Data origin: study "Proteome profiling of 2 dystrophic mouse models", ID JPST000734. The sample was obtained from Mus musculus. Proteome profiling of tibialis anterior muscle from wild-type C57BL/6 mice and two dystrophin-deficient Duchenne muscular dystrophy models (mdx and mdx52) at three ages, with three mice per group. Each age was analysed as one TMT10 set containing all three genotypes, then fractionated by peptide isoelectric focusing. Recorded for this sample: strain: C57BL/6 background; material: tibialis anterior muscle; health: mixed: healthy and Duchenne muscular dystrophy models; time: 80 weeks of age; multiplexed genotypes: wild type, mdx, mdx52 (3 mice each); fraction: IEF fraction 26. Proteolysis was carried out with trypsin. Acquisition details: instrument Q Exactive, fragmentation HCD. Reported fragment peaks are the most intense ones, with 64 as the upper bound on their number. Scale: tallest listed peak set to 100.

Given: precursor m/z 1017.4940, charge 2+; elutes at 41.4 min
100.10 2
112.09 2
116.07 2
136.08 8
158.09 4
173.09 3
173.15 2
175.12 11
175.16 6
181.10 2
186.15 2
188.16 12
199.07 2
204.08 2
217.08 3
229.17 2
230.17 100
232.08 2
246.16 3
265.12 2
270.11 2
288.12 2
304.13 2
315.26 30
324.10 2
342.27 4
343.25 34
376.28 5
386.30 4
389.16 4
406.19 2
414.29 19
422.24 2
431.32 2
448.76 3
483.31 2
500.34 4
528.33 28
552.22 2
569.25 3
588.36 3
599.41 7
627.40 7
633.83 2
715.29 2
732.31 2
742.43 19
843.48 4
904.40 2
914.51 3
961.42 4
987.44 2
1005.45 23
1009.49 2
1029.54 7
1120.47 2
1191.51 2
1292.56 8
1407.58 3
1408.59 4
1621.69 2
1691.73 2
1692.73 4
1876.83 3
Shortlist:
  [TMT6plex]-IANVDTADTATYYC[Carbamidomethyl]AR | 99%
Modifications: a TMT 6/10/11-plex tag on the N-terminus and carbamidomethylation on C14
Calculated mass: 2032.9727 Da
Error: +0.4 ppm
Matched intensity: 85%
Bond coverage: 14 of 15
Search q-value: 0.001
Protein match: Immunoglobulin heavy variable 8-8 (Ighv8-8, A0A0A6YXQ0)
Residues whose order the peaks leave open: A10-T11
Ions assigned:
| m/z | ion |
|---|---|
| 112.09 | immonium R-NH3 |
| 136.08 | immonium Y |
| 158.09 | y1-NH3 |
| 173.09 | internal TA |
| 175.12 | y1 |
| 199.07 | internal DT-H2O |
| 204.08 | internal C[Carbamidomethyl]A-CO |
| 217.08 | internal DT |
| 230.17 | cleaved tag |
| 232.08 | internal C[Carbamidomethyl]A |
| 246.16 | y2 |
| 265.12 | internal TY |
| 270.11 | internal DTA-H2O |
| 288.12 | internal DTA |
| 315.26 | a1 |
| 324.10 | internal YC[Carbamidomethyl] |
| 343.25 | b1 |
| 386.30 | a2 |
| 389.16 | y3-NH3 |
| 406.19 | y3 |
| 414.29 | b2 |
| 500.34 | a3 |
| 528.33 | b3 |
| 552.22 | y4-NH3 |
| 569.25 | y4 |
| 599.41 | a4 |
| 627.40 | b4 |
| 715.29 | y5-NH3 |
| 732.31 | y5 |
| 742.43 | b5 |
| 843.48 | b6 |
| 904.40 | y7 |
| 914.51 | b7 |
| 987.44 | y8-H2O |
| 1005.45 | y8 |
| 1029.54 | b8 |
| 1120.47 | y9 |
| 1191.51 | y10 |
| 1292.56 | y11 |
| 1407.58 | y12 |
| 1691.73 | y15 |
| 1692.73 | y15+i |